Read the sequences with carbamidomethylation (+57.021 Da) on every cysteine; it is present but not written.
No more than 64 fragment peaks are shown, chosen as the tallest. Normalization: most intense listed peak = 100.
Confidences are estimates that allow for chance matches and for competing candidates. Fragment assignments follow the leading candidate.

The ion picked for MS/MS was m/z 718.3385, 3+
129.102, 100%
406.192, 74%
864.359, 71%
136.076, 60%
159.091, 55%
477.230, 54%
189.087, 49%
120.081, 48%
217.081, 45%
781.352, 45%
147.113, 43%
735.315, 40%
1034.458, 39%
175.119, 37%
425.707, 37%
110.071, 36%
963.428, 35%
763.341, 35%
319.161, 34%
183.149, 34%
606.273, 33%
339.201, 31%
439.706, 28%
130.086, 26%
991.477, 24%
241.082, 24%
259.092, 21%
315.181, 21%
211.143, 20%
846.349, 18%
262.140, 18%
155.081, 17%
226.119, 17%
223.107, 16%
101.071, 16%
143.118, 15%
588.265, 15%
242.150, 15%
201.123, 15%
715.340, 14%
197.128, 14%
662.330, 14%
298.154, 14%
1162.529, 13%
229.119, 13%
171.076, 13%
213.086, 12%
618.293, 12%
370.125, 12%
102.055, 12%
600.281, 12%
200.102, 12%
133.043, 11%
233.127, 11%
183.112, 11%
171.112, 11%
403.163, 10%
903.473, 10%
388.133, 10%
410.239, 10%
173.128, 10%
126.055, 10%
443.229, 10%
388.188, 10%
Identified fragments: y1-H2O (129.102), y4 (406.192), y8 (864.359), imm Y (136.076), imm W (159.091), y5 (477.230), a2 (189.087), b2 (217.081), b6 (781.352), y1 (147.113), y7 (735.315), y10 (1034.458), y9 (963.428), b6-H2O (763.341), y3 (319.161), int. PI-CO (183.149), y6 (606.273), int. PIQ (339.201), b7^2 (439.706), y1-NH3 (130.086), int. EE-H2O (241.082), int. EE (259.092), int. WK (315.181), int. PI (211.143), y8-H2O (846.349), y2 (262.140), imm Q (101.071), int. AV-CO (143.118), y6-H2O (588.265), int. IQ (242.150), int. VE-CO (201.123), y11 (1162.529), int. VE (229.119), b5 (618.293), int. EEE-H2O (370.125), imm E (102.055), b5-H2O (600.281), int. QA (200.102), int. AV (171.112), b3 (403.163), int. EEE (388.133), int. PIQA (410.239)
Candidates, best first:
  SEWKSYPIQAVEEEASGDK | very high
Formula: C94H141N23O35 | Mass error: -1.1 ppm | Matched intensity: 76% | Cleavages seen: 16 of 18 | Measured neutral mass: 2151.994 Da | Order not shown by the fragments: S1-E2, K4-S5

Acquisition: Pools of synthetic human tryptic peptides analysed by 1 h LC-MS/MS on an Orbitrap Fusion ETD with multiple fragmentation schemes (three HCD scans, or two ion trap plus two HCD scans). Recorded for this sample: run type: standard. The peptide ions were fragmented by HCD. Origin: chemical peptide synthesis.